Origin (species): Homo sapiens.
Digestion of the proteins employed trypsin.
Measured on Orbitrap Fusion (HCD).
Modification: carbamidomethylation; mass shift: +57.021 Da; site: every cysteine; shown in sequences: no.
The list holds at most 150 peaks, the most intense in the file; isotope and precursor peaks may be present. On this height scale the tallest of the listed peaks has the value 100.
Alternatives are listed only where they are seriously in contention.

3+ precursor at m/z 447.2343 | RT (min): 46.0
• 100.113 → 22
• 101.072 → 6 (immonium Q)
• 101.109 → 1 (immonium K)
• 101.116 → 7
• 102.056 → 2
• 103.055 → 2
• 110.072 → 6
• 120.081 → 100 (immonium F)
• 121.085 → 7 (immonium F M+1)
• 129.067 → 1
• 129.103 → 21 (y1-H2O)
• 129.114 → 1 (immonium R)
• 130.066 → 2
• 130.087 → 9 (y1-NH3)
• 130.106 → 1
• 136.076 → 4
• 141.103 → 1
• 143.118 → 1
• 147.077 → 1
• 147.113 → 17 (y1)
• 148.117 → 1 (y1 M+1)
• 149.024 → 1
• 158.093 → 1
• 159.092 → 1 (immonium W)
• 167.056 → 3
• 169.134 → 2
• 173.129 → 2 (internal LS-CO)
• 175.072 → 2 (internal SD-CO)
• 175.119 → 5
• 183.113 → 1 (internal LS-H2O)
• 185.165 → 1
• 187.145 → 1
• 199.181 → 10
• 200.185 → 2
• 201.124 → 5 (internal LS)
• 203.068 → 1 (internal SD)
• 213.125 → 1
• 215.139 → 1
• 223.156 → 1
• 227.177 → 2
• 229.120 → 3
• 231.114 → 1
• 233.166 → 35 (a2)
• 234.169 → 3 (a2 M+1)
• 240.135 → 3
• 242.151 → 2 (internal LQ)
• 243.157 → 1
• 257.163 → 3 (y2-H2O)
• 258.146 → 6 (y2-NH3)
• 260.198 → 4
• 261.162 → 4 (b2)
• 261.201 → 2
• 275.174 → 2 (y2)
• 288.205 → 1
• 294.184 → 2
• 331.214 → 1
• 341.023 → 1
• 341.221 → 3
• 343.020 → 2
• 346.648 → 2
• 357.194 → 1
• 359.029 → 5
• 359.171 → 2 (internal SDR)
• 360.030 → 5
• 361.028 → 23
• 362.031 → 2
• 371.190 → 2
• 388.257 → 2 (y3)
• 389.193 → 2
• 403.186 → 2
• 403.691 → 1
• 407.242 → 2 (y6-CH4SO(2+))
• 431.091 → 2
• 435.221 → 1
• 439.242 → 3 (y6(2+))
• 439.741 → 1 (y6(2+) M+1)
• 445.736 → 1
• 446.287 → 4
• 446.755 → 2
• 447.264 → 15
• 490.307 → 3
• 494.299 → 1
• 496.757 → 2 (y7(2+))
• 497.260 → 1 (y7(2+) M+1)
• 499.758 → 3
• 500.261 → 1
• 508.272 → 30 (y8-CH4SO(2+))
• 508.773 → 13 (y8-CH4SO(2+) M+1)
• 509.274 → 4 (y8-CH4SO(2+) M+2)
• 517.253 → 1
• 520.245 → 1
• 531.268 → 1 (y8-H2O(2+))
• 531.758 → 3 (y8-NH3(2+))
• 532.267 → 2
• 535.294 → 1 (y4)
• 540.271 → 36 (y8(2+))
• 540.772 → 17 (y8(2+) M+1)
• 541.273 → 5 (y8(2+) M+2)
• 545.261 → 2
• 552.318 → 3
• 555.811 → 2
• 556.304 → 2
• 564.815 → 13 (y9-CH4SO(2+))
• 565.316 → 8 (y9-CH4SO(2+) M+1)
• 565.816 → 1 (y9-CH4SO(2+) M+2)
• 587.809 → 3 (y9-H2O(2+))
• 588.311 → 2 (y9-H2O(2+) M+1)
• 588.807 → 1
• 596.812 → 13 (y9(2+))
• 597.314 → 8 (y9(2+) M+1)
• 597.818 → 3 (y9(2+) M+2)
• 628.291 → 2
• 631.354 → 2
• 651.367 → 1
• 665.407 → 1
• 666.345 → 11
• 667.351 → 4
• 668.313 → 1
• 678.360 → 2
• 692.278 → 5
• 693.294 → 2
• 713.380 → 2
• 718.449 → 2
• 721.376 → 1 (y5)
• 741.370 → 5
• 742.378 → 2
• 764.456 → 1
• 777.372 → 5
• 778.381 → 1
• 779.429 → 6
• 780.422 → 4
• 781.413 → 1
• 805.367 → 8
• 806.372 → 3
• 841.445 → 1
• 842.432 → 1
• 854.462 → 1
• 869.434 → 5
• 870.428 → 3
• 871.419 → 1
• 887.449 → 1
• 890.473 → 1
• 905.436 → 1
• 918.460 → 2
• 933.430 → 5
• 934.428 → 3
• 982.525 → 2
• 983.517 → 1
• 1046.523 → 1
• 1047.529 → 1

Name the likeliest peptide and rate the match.
FLSDRWM[Oxidation]LQK
Confidence: 0.99

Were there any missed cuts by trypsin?
1: after R5.